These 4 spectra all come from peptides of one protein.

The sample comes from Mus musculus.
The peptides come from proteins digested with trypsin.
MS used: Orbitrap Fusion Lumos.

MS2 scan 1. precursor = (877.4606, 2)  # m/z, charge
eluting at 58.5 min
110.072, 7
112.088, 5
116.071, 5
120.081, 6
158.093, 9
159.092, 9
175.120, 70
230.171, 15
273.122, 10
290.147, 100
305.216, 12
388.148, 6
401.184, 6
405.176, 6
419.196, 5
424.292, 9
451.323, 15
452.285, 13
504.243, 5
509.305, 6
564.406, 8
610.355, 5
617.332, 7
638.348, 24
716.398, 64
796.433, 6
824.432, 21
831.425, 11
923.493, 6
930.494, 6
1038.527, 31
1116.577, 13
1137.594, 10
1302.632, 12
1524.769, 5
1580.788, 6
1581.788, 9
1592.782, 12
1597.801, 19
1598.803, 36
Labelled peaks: 112.088 -> immonium R-NH3; 120.081 -> immonium F; 158.093 -> y1-NH3; 159.092 -> immonium W; 175.120 -> y1; 273.122 -> y2-NH3; 290.147 -> y2; 305.216 -> tag ion; 388.148 -> y3-NH3; 401.184 -> int WVD; 405.176 -> y3; 424.292 -> a1; 452.285 -> b1; 504.243 -> y4; 509.305 -> b2; 610.355 -> a3; 617.332 -> y5; 638.348 -> b3; 716.398 -> y6; 796.433 -> a4; 824.432 -> b4; 831.425 -> y7; 923.493 -> b5; 930.494 -> y8; 1038.527 -> b6; 1116.577 -> y9; 1137.594 -> b7; 1302.632 -> y11
Sequences that fit: {"(tmtpro)-FGEWVDVIVDDR": 0.99}

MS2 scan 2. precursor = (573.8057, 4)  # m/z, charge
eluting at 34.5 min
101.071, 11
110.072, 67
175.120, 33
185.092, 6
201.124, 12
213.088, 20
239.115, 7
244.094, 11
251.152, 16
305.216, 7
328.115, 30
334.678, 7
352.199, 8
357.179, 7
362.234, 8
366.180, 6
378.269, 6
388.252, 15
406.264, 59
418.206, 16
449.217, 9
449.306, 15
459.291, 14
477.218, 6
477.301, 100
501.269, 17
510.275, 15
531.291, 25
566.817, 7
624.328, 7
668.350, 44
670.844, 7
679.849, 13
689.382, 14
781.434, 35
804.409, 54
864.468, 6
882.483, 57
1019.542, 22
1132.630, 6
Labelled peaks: 101.071 -> immonium Q; 110.072 -> immonium H; 175.120 -> y1; 185.092 -> int PD-CO; 213.088 -> int PD; 239.115 -> int HT; 244.094 -> int QD; 251.152 -> int LH; 305.216 -> tag ion; 328.115 -> int PDD; 334.678 -> y5++; 352.199 -> int LHT; 357.179 -> int DLQ; 366.180 -> int DLH; 378.269 -> a1; 406.264 -> b1; 418.206 -> y3; 449.306 -> a2; 459.291 -> b2-H2O; 477.301 -> b2; 501.269 -> y8-H2O++; 510.275 -> y8++; 531.291 -> y4; 566.817 -> y9++; 624.328 -> y10++; 668.350 -> y5; 679.849 -> y11-NH3++; 689.382 -> b4; 781.434 -> y6; 804.409 -> b5; 864.468 -> y7-H2O; 882.483 -> y7; 1019.542 -> y8; 1132.630 -> y9
Sequences that fit: {"(tmtpro)-TAPDDLQDLHTLHLQDR": 0.99}

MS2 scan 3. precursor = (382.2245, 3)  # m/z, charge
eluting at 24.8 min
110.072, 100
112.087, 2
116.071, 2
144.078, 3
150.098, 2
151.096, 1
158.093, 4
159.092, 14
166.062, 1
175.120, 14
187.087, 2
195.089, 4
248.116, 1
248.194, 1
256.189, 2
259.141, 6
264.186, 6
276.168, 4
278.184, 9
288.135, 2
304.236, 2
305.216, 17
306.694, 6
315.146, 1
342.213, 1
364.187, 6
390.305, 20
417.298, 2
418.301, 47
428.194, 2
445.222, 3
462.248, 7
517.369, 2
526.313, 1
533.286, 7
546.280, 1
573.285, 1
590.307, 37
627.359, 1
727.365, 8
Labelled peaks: 110.072 -> immonium H; 112.087 -> immonium R-NH3; 158.093 -> y1-NH3; 159.092 -> immonium W; 175.120 -> y1; 195.089 -> int HG; 259.141 -> y2-NH3; 276.168 -> y2; 278.184 -> b2++; 288.135 -> int WT; 305.216 -> tag ion; 306.694 -> b3++; 315.146 -> int GAW; 342.213 -> b4++; 364.187 -> y6++; 390.305 -> a1; 418.301 -> b1; 445.222 -> y3-NH3; 462.248 -> y3; 533.286 -> y4; 573.285 -> y5-NH3; 590.307 -> y5; 727.365 -> y6
Sequences that fit: {"(tmtpro)-LHGAWTR": 0.99}

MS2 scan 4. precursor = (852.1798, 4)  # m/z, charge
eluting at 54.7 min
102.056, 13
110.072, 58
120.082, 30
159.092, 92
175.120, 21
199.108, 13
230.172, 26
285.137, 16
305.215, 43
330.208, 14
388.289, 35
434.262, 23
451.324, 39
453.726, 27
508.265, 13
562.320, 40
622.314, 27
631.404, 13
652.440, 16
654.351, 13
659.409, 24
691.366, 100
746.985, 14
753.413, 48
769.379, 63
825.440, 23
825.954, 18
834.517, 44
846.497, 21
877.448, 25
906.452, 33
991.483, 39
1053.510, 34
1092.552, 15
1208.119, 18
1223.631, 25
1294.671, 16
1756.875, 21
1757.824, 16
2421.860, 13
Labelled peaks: 102.056 -> immonium E; 110.072 -> immonium H; 120.082 -> immonium F; 159.092 -> immonium W; 175.120 -> y1; 285.137 -> int FH; 305.215 -> tag ion; 434.262 -> b1; 453.726 -> y6++; 508.265 -> y3; 562.320 -> b2; 622.314 -> y4; 659.409 -> int PEK(tmtpro); 691.366 -> b3; 769.379 -> y5; 825.440 -> b8++; 877.448 -> b4; 906.452 -> y6; 991.483 -> b5; 1053.510 -> y7; 1208.119 -> y17++; 1223.631 -> y9; 1294.671 -> y10
Sequences that fit: {"(tmtpro)-EQEWNPEK(tmtpro)PDSYAGIFHFNFWR": 0.99}

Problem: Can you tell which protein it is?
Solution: Calpain-5 (Capn5, O08688).

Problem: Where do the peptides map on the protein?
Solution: EQEWNPEKPDSYAGIFHFNFWR (106-127), FGEWVDVIVDDR (128-139), LHGAWTR (359-365), TAPDDLQDLHTLHLQDR (599-615).

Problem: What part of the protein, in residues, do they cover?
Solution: Sequence coverage is 9% (58 of 640 residues).